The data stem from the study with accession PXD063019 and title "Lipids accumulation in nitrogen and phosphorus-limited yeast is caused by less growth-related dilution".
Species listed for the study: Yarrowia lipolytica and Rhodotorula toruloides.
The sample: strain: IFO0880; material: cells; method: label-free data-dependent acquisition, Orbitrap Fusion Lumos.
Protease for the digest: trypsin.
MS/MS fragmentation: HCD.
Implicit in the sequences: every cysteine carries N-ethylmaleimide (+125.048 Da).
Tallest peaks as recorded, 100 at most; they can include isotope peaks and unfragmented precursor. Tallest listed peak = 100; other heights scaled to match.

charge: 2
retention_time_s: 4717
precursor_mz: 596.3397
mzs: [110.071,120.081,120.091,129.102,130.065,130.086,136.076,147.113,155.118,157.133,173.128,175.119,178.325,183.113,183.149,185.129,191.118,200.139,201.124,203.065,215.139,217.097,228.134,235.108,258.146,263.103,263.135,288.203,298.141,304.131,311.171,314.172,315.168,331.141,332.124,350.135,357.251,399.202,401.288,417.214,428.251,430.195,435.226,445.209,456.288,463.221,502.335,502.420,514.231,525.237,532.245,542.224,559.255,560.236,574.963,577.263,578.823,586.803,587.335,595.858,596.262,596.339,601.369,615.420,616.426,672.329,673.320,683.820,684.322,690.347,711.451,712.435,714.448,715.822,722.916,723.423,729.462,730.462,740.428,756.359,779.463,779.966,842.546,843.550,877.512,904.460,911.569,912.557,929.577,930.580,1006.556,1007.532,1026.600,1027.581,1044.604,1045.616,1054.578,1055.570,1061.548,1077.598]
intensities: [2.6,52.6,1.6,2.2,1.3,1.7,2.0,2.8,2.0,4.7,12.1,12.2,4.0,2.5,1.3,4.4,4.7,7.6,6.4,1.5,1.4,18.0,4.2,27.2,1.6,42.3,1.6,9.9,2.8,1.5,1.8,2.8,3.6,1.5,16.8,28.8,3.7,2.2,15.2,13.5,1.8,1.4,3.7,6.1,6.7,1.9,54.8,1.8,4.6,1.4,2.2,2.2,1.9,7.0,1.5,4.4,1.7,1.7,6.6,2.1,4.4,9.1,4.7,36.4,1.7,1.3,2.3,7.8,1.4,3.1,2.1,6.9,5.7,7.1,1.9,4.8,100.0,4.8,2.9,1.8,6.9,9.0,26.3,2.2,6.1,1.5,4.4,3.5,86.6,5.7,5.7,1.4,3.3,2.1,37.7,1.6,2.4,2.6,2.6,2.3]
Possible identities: {"FDSLNLTLLR": "99%"}
Molecular formula: C54H90N14O16
Calculated mass: 1190.6659 Da
Matched intensity: 78%
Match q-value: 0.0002
Observed mass: 1190.665 Da
Order taken from the database: none
Assigned peaks: 175.119 [y1], 288.203 [y2], 401.288 [y3], 502.335 [y4], 615.420 [y5], 729.462 [y6], 842.546 [y7], 929.577 [y8], 1044.604 [y9], 263.103 [b2], 350.135 [b3], 463.221 [b4], 577.263 [b5], 690.347 [b6], 711.451 [y6-H2O], 712.435 [y6-NH3], 911.569 [y8-H2O], 912.557 [y8-NH3], 456.288 [y8-H2O(2+)], 1026.600 [y9-H2O], 1027.581 [y9-NH3], 332.124 [b3-H2O], 445.209 [b4-H2O], 559.255 [b5-H2O], 560.236 [b5-NH3], 673.320 [b6-NH3], 235.108 [a2], 435.226 [a4], 587.335 [prec-H2O(2+)], 596.339 [prec(2+)], 173.128 [internal-SL-CO], 183.113 [internal-SL-H2O], 200.139 [internal-LN-CO], 201.124 [internal-SL], 203.065 [internal-DS], 215.139 [internal-LT], 228.134 [internal-LN], 315.168 [internal-SLN], 428.251 [internal-SLNL], 430.195 [internal-DSLN], 120.081 [imm(F)], 616.426 [y5 13C], 730.462 [y6 13C], 843.550 [y7 13C], 930.580 [y8 13C], 1045.616 [y9 13C]